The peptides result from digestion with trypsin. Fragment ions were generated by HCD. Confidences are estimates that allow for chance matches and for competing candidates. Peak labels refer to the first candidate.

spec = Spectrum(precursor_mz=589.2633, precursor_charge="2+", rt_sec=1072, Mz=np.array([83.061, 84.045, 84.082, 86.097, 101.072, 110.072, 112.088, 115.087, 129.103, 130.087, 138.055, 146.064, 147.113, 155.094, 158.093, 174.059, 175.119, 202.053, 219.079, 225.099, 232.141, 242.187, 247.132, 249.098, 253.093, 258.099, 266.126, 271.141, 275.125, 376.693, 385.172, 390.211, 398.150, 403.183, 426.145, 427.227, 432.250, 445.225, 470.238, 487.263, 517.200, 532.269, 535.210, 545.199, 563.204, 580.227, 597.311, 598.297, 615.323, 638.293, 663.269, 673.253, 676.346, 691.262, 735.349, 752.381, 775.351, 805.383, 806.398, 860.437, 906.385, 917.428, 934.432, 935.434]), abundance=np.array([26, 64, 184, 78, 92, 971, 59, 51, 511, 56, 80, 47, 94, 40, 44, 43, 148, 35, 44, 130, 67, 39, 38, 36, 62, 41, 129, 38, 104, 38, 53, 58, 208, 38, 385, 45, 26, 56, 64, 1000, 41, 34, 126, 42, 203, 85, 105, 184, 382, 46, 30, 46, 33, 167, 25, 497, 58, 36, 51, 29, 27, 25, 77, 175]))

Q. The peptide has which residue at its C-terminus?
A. R (arginine).

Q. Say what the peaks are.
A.
y1+ +R 175.119
y2+ +G 232.141
y4+ +GT 390.211
y5+ +P 487.263
y6+ +Q 615.323
y7+ +H 752.381
y7++ 376.693
y8++ +H 445.225
b1+ +(+42.01)-M 174.059
b3+ +DH 426.145
b4+ +H 563.204
b5+ +Q 691.262
y1-NH3+ 158.093
y5-NH3+ 470.238
y6-H2O+ 597.311
y6-NH3+ 598.297
y7-NH3+ 735.349
b4-H2O+ 545.199
b5-H2O+ 673.253
a1+ 146.064
a3+ 398.150
a4+ 535.210
a5+ 663.269
internal DH-CO 225.099
internal HH-CO 247.132
internal DH 253.093
internal HQ 266.126
internal HH 275.125
internal HHQ 403.183
imm Q-NH3 84.045
imm Q 101.072
imm H 110.072
imm R-NH3 112.088

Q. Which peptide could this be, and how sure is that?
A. (+42.01)-MDHHQPGTGR, probability 99%

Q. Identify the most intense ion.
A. m/z: 487.263 | Ion: y5+ | Description: the last 5 residues (PGTGR), charge 1+